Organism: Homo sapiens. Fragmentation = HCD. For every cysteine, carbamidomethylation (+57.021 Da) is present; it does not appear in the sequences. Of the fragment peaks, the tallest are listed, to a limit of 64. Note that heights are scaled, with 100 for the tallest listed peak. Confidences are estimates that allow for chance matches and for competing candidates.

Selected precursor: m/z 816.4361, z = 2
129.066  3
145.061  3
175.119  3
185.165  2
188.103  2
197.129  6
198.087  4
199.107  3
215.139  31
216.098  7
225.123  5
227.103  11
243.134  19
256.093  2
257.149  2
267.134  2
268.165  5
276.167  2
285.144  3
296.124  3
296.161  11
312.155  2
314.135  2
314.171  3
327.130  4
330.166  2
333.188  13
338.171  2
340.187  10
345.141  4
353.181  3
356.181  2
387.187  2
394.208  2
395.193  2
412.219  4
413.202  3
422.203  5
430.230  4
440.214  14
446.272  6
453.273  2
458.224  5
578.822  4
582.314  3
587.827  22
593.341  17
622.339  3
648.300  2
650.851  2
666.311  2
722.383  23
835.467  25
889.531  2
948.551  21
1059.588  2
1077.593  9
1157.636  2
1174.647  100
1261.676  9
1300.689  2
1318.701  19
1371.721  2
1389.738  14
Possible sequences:
- ELAGSPELLEFLGTR | 99%
Elemental formula: C73H118N18O24; Bonds covered: 13 of 14; From protein: HCLS1-binding protein 3 (HS1BP3, Q53T59); Protein's organism: Homo sapiens; Measured neutral mass: 1630.858 Da; Stretches of unproven order: E1-L2
Fragment annotation:
129.066  3 (int(AG))
145.061  3 (int(GS))
175.119  3 (y1)
185.165  2 (?)
188.103  2 (?)
197.129  6 (?)
198.087  4 (int(AGS-H2O))
199.107  3 (int(PE-CO))
215.139  31 (a2)
216.098  7 (int(AGS))
225.123  5 (b2-H2O)
227.103  11 (int(PE))
243.134  19 (b2)
256.093  2 (?)
257.149  2 (?)
267.134  2 (?)
268.165  5 (?)
276.167  2 (y2)
285.144  3 (?)
296.124  3 (int(SPE-H2O))
296.161  11 (b3-H2O)
312.155  2 (?)
314.135  2 (int(SPE))
314.171  3 (b3)
327.130  4 (?)
330.166  2 (?)
333.188  13 (y3)
338.171  2 (?)
340.187  10 (int(PEL))
345.141  4 (?)
353.181  3 (b4-H2O)
356.181  2 (?)
387.187  2 (?)
394.208  2 (?)
395.193  2 (?)
412.219  4 (?)
413.202  3 (?)
422.203  5 (?)
430.230  4 (a5)
440.214  14 (b5-H2O)
446.272  6 (y4)
453.273  2 (int(PELL))
458.224  5 (b5)
578.822  4 (y10-H2O++)
582.314  3 (int(PELLE))
587.827  22 (y10++)
593.341  17 (y5)
622.339  3 (y11-H2O++)
648.300  2 (?)
650.851  2 (y12-H2O++)
666.311  2 (b7-H2O)
722.383  23 (y6)
835.467  25 (y7)
889.531  2 (?)
948.551  21 (y8)
1059.588  2 (y9-H2O)
1077.593  9 (y9)
1157.636  2 (?)
1174.647  100 (y10)
1261.676  9 (y11)
1300.689  2 (y12-H2O)
1318.701  19 (y12)
1371.721  2 (y13-H2O)
1389.738  14 (y13)